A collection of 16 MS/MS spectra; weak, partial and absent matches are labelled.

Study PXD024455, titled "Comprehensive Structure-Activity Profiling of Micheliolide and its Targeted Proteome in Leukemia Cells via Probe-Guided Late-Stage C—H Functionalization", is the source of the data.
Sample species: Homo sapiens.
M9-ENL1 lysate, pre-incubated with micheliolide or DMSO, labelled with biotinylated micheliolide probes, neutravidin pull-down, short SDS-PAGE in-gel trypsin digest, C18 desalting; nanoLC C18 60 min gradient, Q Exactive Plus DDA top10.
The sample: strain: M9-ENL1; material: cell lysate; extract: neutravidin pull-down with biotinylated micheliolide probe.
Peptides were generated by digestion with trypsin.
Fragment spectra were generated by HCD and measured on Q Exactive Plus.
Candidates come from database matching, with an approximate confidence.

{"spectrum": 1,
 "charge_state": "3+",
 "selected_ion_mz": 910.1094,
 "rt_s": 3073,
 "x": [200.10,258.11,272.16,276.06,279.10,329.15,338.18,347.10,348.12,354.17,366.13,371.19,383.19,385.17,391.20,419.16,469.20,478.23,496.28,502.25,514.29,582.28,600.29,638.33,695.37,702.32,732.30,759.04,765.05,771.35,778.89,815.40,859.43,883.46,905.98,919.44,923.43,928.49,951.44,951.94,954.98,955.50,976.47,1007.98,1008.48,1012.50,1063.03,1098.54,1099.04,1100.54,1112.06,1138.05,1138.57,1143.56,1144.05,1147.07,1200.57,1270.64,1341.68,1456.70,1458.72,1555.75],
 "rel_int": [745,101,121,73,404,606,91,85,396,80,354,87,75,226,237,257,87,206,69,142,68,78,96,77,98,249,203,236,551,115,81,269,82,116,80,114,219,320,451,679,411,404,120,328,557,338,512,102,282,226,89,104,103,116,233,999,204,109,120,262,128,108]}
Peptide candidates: no reliable match

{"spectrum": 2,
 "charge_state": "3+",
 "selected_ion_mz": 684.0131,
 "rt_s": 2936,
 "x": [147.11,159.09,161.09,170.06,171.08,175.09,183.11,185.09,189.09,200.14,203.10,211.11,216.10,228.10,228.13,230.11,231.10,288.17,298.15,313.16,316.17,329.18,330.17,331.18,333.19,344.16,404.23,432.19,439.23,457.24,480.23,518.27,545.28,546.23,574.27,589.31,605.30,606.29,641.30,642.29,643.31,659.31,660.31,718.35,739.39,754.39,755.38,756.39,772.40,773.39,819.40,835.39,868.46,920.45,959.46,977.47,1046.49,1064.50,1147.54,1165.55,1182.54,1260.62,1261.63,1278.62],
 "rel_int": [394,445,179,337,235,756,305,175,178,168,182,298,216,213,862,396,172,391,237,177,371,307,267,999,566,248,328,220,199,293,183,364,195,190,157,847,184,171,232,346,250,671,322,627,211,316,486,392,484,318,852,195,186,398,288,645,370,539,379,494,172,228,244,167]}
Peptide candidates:
* INTQW(+15.99)LLTSGTTEANAWK, probability 75%
* another sequence or form, probability 25%
Fragment annotation:
147.11: y1
159.09: W immonium
161.09: int TS-CO
171.08: int TS-H2O
185.09: int TT-H2O
189.09: int TS
200.14: a2
203.10: int TT
211.11: b2-NH3
216.10: int NT
228.13: b2
230.11: int TQ
231.10: int TE
316.17: y2-NH3
329.18: b3
333.19: y2
344.16: int NTQ
404.23: y3
432.19: int TQW(+15.99)
439.23: b4-H2O
457.24: b4
480.23: y9-H2O^2+
518.27: y4
545.28: int TQW(+15.99)L
546.23: int NTQW(+15.99)
574.27: y11-H2O^2+
589.31: y5
641.30: b5-H2O
642.29: b5-NH3
659.31: b5
718.35: y6
754.39: b6-H2O
755.38: b6-NH3
772.40: b6
819.40: y7
868.46: b7-NH3
920.45: y8
959.46: y9-H2O
977.47: y9
1046.49: y10-H2O
1064.50: y10
1147.54: y11-H2O
1165.55: y11
1260.62: y12-H2O
1261.63: y12-H2O isotope
1278.62: y12

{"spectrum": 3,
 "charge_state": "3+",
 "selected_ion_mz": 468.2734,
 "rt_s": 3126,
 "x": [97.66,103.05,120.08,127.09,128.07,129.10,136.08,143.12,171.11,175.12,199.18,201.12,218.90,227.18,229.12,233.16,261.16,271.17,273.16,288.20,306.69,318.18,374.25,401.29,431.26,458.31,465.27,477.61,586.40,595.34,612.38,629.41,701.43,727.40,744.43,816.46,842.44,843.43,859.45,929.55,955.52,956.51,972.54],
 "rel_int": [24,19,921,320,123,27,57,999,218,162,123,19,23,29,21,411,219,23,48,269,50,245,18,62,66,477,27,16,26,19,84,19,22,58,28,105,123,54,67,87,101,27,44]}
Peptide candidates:
* GLFIIDDK(+43.01)GILR, probability 90%
Fragment annotation:
120.08: F immonium
143.12: a2
171.11: b2
175.12: y1
199.18: int II-CO
201.12: int ID-CO
227.18: int II
229.12: int ID
233.16: int LF-CO
261.16: int LF
271.17: y2-NH3
288.20: y2
306.69: y5-NH3^2+
318.18: b3
401.29: y3
431.26: b4
458.31: y4
612.38: y5-NH3
629.41: y5
727.40: y6-NH3
744.43: y6
842.44: y7-NH3
955.52: y8-NH3
972.54: y8

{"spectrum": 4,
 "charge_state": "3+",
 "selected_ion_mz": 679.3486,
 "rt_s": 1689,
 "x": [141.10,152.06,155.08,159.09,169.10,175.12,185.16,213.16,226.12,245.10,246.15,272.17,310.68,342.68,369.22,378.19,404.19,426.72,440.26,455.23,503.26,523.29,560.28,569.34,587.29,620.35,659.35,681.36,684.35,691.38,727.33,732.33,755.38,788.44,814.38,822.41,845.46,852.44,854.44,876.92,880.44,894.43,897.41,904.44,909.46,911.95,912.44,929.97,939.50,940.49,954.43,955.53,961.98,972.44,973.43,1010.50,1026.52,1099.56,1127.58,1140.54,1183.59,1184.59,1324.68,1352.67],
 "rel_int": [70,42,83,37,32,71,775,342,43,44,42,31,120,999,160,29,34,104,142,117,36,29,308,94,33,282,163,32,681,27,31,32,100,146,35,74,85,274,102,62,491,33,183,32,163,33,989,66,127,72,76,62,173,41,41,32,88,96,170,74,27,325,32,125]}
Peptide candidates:
* IVAERPGTN(+0.98)STGPAPM(+15.99)APPR, probability 95%
Fragment annotation:
141.10: int PA-CO
155.08: int PG
169.10: int PA
175.12: y1
185.16: a2
213.16: b2
226.12: int GPA
245.10: int PM(+15.99)
272.17: y2
310.68: y6-CH4SO^2+
342.68: y6^2+
369.22: y3
378.19: y7^2+
426.72: y8^2+
440.26: y4
455.23: y9^2+
523.29: y5-CH4SO
569.34: b5
587.29: y5
620.35: y6-CH4SO
684.35: y6
691.38: y7-CH4SO
755.38: y7
788.44: y8-CH4SO
845.46: y9-CH4SO
852.44: y8
876.92: y17^2+
909.46: y9
912.44: y18^2+
929.97: y19-CH4SO^2+
961.98: y19^2+
1010.50: y10
1026.52: b10
1099.56: a11
1127.58: b11
1184.59: b12
1324.68: a14
1352.67: b14

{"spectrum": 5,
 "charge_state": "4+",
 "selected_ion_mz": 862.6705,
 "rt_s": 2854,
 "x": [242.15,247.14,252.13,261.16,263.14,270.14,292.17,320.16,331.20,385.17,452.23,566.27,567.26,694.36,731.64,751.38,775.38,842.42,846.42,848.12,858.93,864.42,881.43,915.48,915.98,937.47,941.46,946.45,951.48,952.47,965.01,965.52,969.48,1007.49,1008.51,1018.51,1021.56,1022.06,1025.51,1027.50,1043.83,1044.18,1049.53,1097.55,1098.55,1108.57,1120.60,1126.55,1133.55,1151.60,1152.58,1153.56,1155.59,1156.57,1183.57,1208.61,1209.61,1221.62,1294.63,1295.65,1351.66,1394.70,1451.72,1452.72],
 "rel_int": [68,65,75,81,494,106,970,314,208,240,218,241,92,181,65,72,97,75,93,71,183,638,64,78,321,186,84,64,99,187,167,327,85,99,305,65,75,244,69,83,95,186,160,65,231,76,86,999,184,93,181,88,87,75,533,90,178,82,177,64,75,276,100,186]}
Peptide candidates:
* YVLTGRYDSAPATDGSGTALGWTVAWK(+57.02)NNYR, probability 20%
* (+57.02)-YVLTGRYDSAPATDGSGTALGWTVAWKNNYR, probability 15%
* another sequence or form, probability 65%
Fragment annotation (best match):
242.15: int ALG
252.13: int PAT-H2O
263.14: b2
270.14: int PAT
385.17: int PATD
452.23: y3
566.27: y4
751.38: y5
775.38: b15-H2O^2+
937.47: y6
969.48: y17^2+
1008.51: y7
1018.51: b21-H2O^2+
1027.50: b21^2+
1126.55: b10
1152.58: y21-H2O^2+
1208.61: y9
1294.63: b12
1394.70: y10
1451.72: y11

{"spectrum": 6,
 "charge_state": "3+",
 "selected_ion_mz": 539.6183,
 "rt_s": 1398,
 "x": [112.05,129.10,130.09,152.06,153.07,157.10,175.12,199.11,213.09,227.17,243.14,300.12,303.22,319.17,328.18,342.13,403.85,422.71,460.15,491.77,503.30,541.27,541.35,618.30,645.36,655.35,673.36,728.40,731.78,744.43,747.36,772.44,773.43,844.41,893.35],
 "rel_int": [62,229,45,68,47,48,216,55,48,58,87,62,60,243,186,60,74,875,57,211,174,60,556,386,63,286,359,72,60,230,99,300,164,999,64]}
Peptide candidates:
* RTVQSTVPEDAEKR as its M+1 isotope, probability 99%
Fragment annotation:
175.12: y1
243.14: b4^2+
303.22: y2
328.18: b6-H2O^2+
342.13: int PED
422.71: y7^2+
503.30: y4
655.35: b6-H2O
673.36: b6
747.36: y6
772.44: b7
844.41: y7

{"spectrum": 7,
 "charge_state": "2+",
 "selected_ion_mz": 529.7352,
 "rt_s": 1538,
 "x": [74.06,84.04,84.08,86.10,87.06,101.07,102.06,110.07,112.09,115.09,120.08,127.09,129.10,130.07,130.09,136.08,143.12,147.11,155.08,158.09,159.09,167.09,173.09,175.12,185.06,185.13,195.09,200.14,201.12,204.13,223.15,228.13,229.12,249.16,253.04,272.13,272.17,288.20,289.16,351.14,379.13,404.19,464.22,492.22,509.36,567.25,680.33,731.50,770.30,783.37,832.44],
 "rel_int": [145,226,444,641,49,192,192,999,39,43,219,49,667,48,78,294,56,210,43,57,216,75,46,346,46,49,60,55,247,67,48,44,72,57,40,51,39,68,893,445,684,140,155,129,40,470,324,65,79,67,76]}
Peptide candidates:
* SN(-17.03)GHIYDNR, probability 70%
* another sequence or form, probability 30%
Fragment annotation:
86.10: L/I immonium
87.06: N immonium
110.07: H immonium
112.09: R-NH3 immonium
136.08: Y immonium
158.09: y1-NH3
167.09: int GH-CO
175.12: y1
185.06: b2
195.09: int GH
272.13: y2-NH3
289.16: y2
351.14: a4
379.13: b4
404.19: y3
464.22: a5
492.22: b5
567.25: y4
680.33: y5
770.30: b7

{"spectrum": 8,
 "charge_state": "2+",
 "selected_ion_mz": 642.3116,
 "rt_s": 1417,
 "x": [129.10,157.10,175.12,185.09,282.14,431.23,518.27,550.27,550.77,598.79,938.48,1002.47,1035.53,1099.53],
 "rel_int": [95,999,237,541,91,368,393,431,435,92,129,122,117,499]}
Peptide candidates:
* SPPPGM(+15.99)GLNQNR, probability 25%
* SPPP(+15.99)GMGLNQNR, probability 10%
* another sequence or form, probability 65%
Fragment annotation (best match):
157.10: a2
175.12: y1
185.09: b2
282.14: b3
518.27: y10-CH4SO^2+
550.27: y10^2+
550.77: y10^2+ isotope
598.79: y11^2+
938.48: y9-CH4SO
1002.47: y9
1035.53: y10-CH4SO
1099.53: y10

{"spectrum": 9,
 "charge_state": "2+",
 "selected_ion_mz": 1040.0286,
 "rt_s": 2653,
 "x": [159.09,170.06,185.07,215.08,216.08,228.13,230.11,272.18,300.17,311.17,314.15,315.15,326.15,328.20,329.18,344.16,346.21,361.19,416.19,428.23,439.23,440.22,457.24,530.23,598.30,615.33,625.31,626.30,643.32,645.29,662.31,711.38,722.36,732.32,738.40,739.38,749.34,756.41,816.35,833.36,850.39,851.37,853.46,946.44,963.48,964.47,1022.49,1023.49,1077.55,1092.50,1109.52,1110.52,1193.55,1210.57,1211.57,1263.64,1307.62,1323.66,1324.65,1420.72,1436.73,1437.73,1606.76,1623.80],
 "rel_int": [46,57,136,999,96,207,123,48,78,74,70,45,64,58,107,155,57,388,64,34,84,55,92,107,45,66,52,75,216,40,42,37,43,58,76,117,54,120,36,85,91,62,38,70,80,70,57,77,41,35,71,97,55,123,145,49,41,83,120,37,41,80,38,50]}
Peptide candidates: no reliable match

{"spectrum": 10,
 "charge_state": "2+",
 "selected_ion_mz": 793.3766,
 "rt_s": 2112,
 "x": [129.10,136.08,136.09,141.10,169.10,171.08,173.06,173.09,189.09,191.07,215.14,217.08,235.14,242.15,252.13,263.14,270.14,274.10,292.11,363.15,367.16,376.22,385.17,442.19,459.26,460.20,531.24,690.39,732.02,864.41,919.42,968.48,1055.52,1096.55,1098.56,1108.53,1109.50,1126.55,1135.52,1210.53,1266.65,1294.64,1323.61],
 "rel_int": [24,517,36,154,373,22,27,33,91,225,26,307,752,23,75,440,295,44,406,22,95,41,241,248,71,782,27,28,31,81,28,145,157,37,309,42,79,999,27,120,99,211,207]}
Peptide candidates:
* YVLTGRYDSAPATDG, probability 99%
Fragment annotation:
136.08: Y immonium
141.10: int AP-CO
169.10: int AP
173.06: y2-H2O
173.09: int AT
189.09: int TD-CO
191.07: y2
215.14: int LT
217.08: int TD
235.14: a2
252.13: int PAT-H2O
263.14: b2
270.14: int PAT
274.10: y3-H2O
292.11: y3
363.15: y4
376.22: b3
385.17: int PATD
442.19: y5-H2O
459.26: b4-H2O
460.20: y5
531.24: y6
690.39: b6
968.48: b8
1055.52: b9
1098.56: a10
1108.53: b10-H2O
1126.55: b10
1210.53: y12
1266.65: a12
1294.64: b12
1323.61: y13

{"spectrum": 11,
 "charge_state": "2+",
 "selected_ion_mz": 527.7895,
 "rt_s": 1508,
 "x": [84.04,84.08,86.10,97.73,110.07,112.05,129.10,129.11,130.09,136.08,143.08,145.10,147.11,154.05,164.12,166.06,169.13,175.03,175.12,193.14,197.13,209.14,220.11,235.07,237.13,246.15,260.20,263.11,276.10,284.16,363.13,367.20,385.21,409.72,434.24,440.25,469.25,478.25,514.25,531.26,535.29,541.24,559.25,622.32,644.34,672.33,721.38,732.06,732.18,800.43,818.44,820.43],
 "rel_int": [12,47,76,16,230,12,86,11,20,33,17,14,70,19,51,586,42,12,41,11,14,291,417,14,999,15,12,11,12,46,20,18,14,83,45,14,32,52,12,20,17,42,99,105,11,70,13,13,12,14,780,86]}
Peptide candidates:
* VHPVSTM(+57.02)VK, probability 75%
* another sequence or form, probability 25%
Fragment annotation:
84.08: K-NH3 immonium
110.07: H immonium
129.10: y1-H2O
130.09: y1-NH3
147.11: y1
169.13: int PV-CO
197.13: int PV
209.14: a2
237.13: b2
284.16: int PVS
385.21: int PVST
409.72: y7^2+
434.24: y3
469.25: y8-H2O^2+
478.25: y8^2+
535.29: y4
622.32: y5
672.33: int PVSTM(+57.02)V
721.38: y6
800.43: y7-H2O
818.44: y7

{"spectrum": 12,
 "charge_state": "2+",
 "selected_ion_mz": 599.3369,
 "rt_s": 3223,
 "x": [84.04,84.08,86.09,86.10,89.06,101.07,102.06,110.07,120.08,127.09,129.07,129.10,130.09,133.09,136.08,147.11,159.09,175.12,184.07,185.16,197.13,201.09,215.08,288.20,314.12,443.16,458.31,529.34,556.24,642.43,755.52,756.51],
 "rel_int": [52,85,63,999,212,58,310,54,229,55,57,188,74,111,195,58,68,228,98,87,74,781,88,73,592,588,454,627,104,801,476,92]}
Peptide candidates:
* C(+39.99)VAEIIAGLIR, probability 70%
* another sequence or form, probability 30%
Fragment annotation:
84.04: E-H2O immonium
86.10: L/I immonium
101.07: int AG-CO
102.06: E immonium
129.07: int AG
175.12: y1
201.09: int AE
215.08: a2
288.20: y2
314.12: b3
443.16: b4
458.31: y4
529.34: y5
556.24: b5
642.43: y6
755.52: y7

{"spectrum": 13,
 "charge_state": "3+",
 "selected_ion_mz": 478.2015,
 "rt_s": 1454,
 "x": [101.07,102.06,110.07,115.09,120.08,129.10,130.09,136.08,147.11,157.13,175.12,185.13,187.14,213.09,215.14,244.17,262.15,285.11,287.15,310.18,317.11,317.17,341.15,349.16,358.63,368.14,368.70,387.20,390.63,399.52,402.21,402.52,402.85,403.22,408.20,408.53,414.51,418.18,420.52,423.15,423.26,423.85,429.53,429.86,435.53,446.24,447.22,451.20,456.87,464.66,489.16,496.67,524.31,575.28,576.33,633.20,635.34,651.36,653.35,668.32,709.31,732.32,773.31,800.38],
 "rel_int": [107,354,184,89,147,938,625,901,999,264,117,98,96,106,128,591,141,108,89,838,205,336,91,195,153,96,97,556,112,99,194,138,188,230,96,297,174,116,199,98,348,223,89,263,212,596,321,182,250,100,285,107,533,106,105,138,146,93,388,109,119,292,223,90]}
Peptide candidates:
* M(+31.99)MHSNM(+15.99)ETLYK, probability 50%
* MM(+31.99)HSNM(+15.99)ETLYK, probability 40%
* another sequence or form, probability 10%
Fragment annotation (best match):
102.06: E immonium
110.07: H immonium
129.10: y1-H2O
130.09: y1-NH3
136.08: Y immonium
147.11: y1
310.18: y2
317.11: b5^2+
390.63: b6^2+
423.26: y3
456.87: parent-CH4SO^3+
496.67: b8-H2O^2+
524.31: y4
633.20: b5
635.34: y5-H2O
653.35: y5
800.38: y6

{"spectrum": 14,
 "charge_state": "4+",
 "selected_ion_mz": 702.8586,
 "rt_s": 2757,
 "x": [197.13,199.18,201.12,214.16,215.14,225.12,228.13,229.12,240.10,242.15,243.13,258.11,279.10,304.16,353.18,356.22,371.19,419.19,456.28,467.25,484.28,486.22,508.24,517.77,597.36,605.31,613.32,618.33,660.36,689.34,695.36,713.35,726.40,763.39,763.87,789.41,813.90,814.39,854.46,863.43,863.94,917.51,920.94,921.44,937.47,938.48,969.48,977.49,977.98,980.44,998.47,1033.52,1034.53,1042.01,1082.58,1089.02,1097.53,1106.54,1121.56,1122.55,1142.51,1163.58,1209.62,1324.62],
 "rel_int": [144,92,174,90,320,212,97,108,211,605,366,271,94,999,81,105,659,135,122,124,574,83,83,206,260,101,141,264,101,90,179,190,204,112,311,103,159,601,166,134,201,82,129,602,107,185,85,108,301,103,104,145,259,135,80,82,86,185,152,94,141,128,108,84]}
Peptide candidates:
* IQEIIEQLDVTTSEYEKEKLN(+0.98)ER, probability 99%
Fragment annotation:
201.12: int VT
214.16: a2
215.14: int EI-CO
225.12: b2-NH3
229.12: int LD
240.10: int QE-H2O
242.15: b2
243.13: int EI
258.11: int QE
304.16: y2
353.18: b3-H2O
356.22: int EII
371.19: b3
419.19: y3
456.28: a4
467.25: b4-NH3
484.28: b4
486.22: int EQLD
597.36: b5
605.31: y9^2+
660.36: y5
713.35: y11^2+
726.40: b6
763.87: y12^2+
789.41: y6
814.39: y13^2+
854.46: b7
863.94: y14^2+
917.51: y7
921.44: y15^2+
969.48: y16-NH3^2+
977.98: y16^2+
1042.01: y17^2+
1082.58: b9
1097.53: y18-H2O^2+
1106.54: y18^2+
1209.62: y9

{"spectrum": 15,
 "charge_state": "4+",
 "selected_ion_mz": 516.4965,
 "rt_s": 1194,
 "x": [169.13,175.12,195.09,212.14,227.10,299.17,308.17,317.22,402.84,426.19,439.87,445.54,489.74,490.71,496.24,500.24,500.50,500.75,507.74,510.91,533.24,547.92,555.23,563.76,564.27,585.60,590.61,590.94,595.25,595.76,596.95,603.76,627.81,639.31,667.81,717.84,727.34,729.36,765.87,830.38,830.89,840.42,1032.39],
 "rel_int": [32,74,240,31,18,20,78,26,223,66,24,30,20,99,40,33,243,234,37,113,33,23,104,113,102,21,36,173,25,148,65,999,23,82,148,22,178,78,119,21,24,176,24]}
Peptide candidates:
* M(+15.99)KQEPVKPEEGRDM(+31.99)ANR, probability 85%
* another sequence or form, probability 15%
Fragment annotation:
175.12: y1
212.14: b2-CH4SO
227.10: int EP
402.84: y10^3+
426.19: y7^2+
445.54: y11^3+
490.71: y8^2+
500.50: parent-CH4SO^4+
500.75: parent-CH4SO^4+ isotope
510.91: y13^3+
533.24: b4
555.23: y9^2+
595.25: y10-NH3^2+
603.76: y10^2+
639.31: y16^3+
667.81: y11^2+
729.36: b6
765.87: y13^2+
830.38: y14^2+
830.89: y14^2+ isotope

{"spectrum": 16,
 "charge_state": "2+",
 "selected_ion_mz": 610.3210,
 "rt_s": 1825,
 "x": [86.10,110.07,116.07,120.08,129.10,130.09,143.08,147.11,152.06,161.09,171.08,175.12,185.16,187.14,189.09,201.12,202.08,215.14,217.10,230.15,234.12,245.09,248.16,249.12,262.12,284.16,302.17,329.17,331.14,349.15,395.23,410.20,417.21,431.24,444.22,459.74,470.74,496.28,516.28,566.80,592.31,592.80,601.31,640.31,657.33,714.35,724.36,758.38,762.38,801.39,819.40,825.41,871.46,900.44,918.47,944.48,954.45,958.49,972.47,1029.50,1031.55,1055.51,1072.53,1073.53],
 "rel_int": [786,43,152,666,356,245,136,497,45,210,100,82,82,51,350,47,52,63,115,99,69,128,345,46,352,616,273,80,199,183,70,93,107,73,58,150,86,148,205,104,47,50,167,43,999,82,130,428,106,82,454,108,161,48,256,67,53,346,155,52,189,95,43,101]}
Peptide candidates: no reliable match